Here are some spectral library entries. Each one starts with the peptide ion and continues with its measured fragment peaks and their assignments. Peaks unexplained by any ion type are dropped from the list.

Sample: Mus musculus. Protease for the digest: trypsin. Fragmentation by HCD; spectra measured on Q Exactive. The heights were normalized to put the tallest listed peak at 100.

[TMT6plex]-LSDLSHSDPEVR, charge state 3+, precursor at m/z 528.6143
{110.072, 100} "imm H"
{112.087, 3} "imm R-NH3"
{158.093, 8} "y1-NH3"
{175.119, 31} "y1"
{197.104, 3} "internal-SH-CO"
{199.108, 3} "internal-PE-CO"
{207.088, 3} "internal-SH-H2O"
{225.099, 10} "internal-SH"
{227.103, 12} "internal-PE"
{230.171, 15} "whole tag"
{257.161, 6} "y2-NH3"
{274.188, 67} "y2"
{315.260, 5} "a1"
{322.114, 5} "internal-HSD-H2O"
{326.171, 3} "internal-PEV"
{340.126, 4} "internal-HSD"
{343.255, 10} "b1"
{411.198, 2} "y7-H2O(2+)"
{420.205, 2} "y7(2+)"
{427.157, 2} "internal-SHSD"
{430.287, 6} "b2"
{432.742, 3} "b6-H2O(2+)"
{482.273, 2} "y4-H2O"
{483.256, 6} "y4-NH3"
{485.265, 2} "b7(2+)"
{500.283, 77} "y4"
{533.773, 5} "b8-H2O(2+)"
{542.778, 5} "b8(2+)"
{545.314, 69} "b3"
{615.311, 2} "y5"
{630.403, 2} "a4"
{658.398, 19} "b4"
{702.342, 7} "y6"
{717.436, 6} "a5"
{727.419, 15} "b5-H2O"
{745.430, 21} "b5"
{839.403, 2} "y7"
Chance of being right: 99%